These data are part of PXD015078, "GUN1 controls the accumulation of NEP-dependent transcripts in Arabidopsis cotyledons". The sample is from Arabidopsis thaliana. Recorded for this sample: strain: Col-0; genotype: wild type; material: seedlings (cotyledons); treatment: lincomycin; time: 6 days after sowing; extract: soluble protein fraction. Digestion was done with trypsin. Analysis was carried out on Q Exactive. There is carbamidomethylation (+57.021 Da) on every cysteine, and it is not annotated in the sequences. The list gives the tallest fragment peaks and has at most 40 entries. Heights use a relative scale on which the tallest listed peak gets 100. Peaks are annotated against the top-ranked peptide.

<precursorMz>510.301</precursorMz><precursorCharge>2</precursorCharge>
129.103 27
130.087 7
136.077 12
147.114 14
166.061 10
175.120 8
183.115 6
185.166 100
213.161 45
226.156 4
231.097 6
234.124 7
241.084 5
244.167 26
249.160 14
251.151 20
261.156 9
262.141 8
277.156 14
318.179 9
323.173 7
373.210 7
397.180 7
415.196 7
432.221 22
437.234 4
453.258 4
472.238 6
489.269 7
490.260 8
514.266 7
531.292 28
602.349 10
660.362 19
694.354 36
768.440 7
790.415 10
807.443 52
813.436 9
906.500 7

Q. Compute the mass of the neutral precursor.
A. 1018.587 Da, i.e. (m/z − 1.00728) × 2.

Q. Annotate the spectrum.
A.
147.114	y1+ +K
261.156	y2+ +N
318.179	y3+ +G
432.221	y4+ +N
531.292	y5+ +V
694.354	y6+ +Y
807.443	y7+ +L
906.500	y8+ +V
213.161	b2+ +LV
129.103	y1-H2O+
130.087	y1-NH3+
415.196	y4-NH3+
514.266	y5-NH3+
790.415	y7-NH3+
185.166	a2+
249.160	int LY-CO
277.156	int LY
136.077	Imm-Y

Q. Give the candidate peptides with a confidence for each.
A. LVLYVNGNK
Confidence in the match: high

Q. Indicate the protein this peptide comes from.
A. TRAF-like family protein (At5g26280, A0A1P8BA53), residues 112 to 120; it is shared, with other genes numbering 3.

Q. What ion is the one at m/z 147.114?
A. The ion at m/z 147.114 is y1+, corresponding to the last residue (K), charge 1+.

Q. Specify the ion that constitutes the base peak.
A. Peak m/z 185.166 -> a2+: the first 2 residues (LV), charge 1+, minus CO.

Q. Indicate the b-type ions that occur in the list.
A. b2.